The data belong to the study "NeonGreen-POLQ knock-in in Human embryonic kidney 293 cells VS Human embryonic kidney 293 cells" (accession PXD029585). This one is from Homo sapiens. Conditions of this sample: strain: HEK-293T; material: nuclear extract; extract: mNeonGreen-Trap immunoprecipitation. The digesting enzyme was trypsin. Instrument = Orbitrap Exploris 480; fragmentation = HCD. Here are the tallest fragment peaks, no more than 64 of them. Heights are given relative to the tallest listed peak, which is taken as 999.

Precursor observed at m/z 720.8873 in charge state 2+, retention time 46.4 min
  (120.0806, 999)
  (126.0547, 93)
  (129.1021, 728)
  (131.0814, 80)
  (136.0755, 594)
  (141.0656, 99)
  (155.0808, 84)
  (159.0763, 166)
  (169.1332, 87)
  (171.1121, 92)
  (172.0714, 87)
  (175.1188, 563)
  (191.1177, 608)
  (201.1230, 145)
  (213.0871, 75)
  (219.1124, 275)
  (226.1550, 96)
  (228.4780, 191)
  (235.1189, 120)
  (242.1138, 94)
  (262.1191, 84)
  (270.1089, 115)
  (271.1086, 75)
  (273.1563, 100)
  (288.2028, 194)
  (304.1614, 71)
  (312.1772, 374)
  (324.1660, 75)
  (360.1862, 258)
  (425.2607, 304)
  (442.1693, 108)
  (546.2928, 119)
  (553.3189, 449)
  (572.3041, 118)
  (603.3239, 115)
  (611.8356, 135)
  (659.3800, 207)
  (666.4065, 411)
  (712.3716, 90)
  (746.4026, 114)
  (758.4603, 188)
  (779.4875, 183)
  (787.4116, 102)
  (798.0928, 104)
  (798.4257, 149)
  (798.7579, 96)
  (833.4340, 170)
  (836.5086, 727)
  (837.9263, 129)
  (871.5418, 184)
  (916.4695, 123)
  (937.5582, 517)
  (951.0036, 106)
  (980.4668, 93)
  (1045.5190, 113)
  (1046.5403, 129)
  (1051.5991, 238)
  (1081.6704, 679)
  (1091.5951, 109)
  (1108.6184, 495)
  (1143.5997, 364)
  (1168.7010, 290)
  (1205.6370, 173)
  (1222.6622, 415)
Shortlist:
1) AFNGNTGLIQHLR, 99%
Molecular formula: C63H101N21O18 | Theoretical neutral mass: 1439.7633 Da | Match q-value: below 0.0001 | Organism: Homo sapiens
Fragment assignments:
  (120.0806, 999) [Imm-F]
  (126.0547, 93) [?]
  (129.1021, 728) [?]
  (131.0814, 80) [internal-TG-CO]
  (136.0755, 594) [?]
  (141.0656, 99) [internal-TG-H2O]
  (155.0808, 84) [?]
  (159.0763, 166) [internal-TG]
  (169.1332, 87) [?]
  (171.1121, 92) [internal-GL]
  (172.0714, 87) [internal-NG]
  (175.1188, 563) [y1]
  (191.1177, 608) [a2]
  (201.1230, 145) [?]
  (213.0871, 75) [?]
  (219.1124, 275) [b2]
  (226.1550, 96) [?]
  (228.4780, 191) [?]
  (235.1189, 120) [?]
  (242.1138, 94) [?]
  (262.1191, 84) [internal-FN]
  (270.1089, 115) [?]
  (271.1086, 75) [?]
  (273.1563, 100) [?]
  (288.2028, 194) [y2]
  (304.1614, 71) [?]
  (312.1772, 374) [?]
  (324.1660, 75) [?]
  (360.1862, 258) [?]
  (425.2607, 304) [y3]
  (442.1693, 108) [?]
  (546.2928, 119) [?]
  (553.3189, 449) [y4]
  (572.3041, 118) [?]
  (603.3239, 115) [y11-NH3++]
  (611.8356, 135) [y11++]
  (659.3800, 207) [?]
  (666.4065, 411) [y5]
  (712.3716, 90) [p-NH3++]
  (746.4026, 114) [?]
  (758.4603, 188) [?]
  (779.4875, 183) [y6]
  (787.4116, 102) [?]
  (798.0928, 104) [?]
  (798.4257, 149) [?]
  (798.7579, 96) [?]
  (833.4340, 170) [?]
  (836.5086, 727) [y7]
  (837.9263, 129) [?]
  (871.5418, 184) [?]
  (916.4695, 123) [?]
  (937.5582, 517) [y8]
  (951.0036, 106) [?]
  (980.4668, 93) [?]
  (1045.5190, 113) [?]
  (1046.5403, 129) [?]
  (1051.5991, 238) [y9]
  (1081.6704, 679) [?]
  (1091.5951, 109) [y10-NH3]
  (1108.6184, 495) [y10]
  (1143.5997, 364) [?]
  (1168.7010, 290) [?]
  (1205.6370, 173) [y11-NH3]
  (1222.6622, 415) [y11]
Another precursor seems to contribute: SGKSPILVATAVAAR (2+), giving 273.1563: b3; 360.1862: b4; 659.3800: y7; 1081.6704: y11; 1168.7010: y12